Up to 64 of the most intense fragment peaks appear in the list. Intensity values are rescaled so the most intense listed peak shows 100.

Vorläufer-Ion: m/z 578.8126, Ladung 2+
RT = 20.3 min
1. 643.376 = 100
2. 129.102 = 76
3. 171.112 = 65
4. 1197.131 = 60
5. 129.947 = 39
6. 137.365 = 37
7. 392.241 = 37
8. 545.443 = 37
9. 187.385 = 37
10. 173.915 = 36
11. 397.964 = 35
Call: KSSPNPRSQR
Match confidence: possible, 60%
Assignments:
- 643.376: y5

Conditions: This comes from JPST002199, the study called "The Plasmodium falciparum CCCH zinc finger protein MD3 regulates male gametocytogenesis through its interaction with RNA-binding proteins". Recorded for this sample: organism: Plasmodium falciparum. Cleavage enzyme: trypsin. Frag. method: HCD.